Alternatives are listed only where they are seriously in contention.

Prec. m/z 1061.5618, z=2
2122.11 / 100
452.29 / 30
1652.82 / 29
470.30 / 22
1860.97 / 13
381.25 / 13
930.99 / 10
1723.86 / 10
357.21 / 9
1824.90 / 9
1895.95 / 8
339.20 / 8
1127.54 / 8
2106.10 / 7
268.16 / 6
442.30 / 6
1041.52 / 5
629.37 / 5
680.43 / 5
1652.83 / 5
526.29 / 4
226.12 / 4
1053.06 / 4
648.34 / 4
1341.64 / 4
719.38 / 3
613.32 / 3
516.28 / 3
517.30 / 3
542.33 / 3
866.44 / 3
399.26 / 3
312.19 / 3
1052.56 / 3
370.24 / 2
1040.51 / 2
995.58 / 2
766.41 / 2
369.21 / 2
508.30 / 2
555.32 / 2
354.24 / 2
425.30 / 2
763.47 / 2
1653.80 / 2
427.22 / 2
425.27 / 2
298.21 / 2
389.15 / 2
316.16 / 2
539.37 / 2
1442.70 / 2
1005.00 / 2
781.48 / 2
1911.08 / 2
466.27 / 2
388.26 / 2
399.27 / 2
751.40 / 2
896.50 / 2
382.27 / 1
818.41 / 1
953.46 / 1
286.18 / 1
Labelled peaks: internal IAT 286.18; b3+ 298.21; internal PLT 312.19; internal IATA 357.21; y3-H2O+ 370.24; b4-H2O+ 381.25; y3+ 388.26; internal MEQ 389.15; b4+ 399.26; a5+ 442.30; b5-H2O+ 452.29; b5+ 470.30; y4+ 517.30; internal PLTDV 526.29; internal PLTDVS 613.32; y5+ 648.34; b7+ 680.43; y6+ 719.38; b8-H2O+ 763.47; b8+ 781.48; y15-NH3++ 818.41; y7+ 866.44; b9+ 896.50; y8+ 953.46; b10+ 995.58; y19++ 1005.00; y9+ 1040.51; prec-H2O++ 1052.56; prec-NH3++ 1053.06; y10+ 1127.54; y12+ 1341.64; y13+ 1442.70; y15+ 1652.82; y16+ 1723.86; y17+ 1824.90; y18+ 1895.95; prec+ 2122.11
ID: LIATAPLTDVSSSFAMEQIK, near certain, 99%
Modifications: none
Formula: C94H156N22O31S
Calculated mass: 2121.1028 Da
Explained intensity: 76%
Bonds covered: 16 of 19
Protein: AsnC-family transcriptional regulator (CCNA_00432, A0A0H3C5E2)
Location: 135-154
Probable second peptide in the scan: FLPALSPATLQSESLGQSFK (2+), giving b5+ 542.33; b6+ 629.37; y7+ 766.41; y18+ 1860.97

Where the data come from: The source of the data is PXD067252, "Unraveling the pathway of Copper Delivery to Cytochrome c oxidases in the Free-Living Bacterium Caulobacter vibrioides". Source species: Caulobacter vibrioides NA1000. Conditions of this sample: strain: NA1000; material: whole cells. Proteins were cut into peptides with trypsin. MS used: timsTOF Pro.